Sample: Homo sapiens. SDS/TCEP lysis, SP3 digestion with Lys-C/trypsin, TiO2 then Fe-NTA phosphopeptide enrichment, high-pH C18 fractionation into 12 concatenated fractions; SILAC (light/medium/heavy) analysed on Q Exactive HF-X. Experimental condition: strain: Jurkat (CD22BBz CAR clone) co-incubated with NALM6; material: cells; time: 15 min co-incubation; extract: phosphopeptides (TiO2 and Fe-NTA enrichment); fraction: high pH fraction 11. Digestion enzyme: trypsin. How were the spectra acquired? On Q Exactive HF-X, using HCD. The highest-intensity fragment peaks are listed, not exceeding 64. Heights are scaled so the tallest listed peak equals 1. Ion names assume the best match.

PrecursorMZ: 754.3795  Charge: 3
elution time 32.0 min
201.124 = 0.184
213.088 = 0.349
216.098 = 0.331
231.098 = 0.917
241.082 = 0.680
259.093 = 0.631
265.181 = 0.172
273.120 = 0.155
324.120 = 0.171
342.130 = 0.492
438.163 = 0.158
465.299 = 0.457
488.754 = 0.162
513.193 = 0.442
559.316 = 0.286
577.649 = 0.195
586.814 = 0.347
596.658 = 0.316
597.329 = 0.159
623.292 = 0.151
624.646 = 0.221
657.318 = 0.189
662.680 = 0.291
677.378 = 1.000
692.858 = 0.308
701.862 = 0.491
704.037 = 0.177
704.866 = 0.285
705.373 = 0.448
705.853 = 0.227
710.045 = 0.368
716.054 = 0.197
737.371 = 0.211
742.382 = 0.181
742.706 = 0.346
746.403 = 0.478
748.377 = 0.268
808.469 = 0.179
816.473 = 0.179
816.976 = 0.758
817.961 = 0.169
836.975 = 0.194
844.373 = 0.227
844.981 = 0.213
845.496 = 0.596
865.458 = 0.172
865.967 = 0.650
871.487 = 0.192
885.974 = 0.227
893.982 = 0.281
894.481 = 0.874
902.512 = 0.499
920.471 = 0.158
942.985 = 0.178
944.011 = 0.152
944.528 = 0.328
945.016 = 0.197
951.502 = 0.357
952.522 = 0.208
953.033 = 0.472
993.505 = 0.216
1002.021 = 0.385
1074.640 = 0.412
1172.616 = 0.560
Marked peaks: 201.124 int SI, 213.088 int PD, 216.098 int TN, 231.098 a2, 241.082 b2-H2O, 259.093 b2, 273.120 int TNG, 342.130 b3-H2O, 465.299 y4, 488.754 y8 2+, 513.193 b5-H2O, 559.316 int PSNQK(+4), 586.814 y10 2+, 677.378 y6, 746.403 y7-H3PO4, 748.377 parent-H2O 3+, 816.976 y15-H3PO4 2+, 844.373 y7, 845.496 y16-H3PO4 2+, 865.967 y15 2+, 885.974 y16-NH3 2+, 894.481 y16 2+, 902.512 y17-H3PO4 2+, 942.985 y17-NH3 2+, 951.502 y17 2+, 953.033 y18-H3PO4 2+, 993.505 y18-NH3 2+, 1002.021 y18 2+, 1074.640 y10-H3PO4, 1172.616 y10
Peptide call: EETNGPSNQK(+4)PVK(+4)S(ph)PDNSIK(+4)
Match confidence: 0.90
Lower-ranked matches: none
Theoretical neutral mass: 2260.1126 Da; Cleavages seen: 9 of 19; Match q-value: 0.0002; Precursor neutral mass: 2260.117 Da; Residues whose order the peaks leave open: P6-K10, P11-V12, P15-D16, N17-K20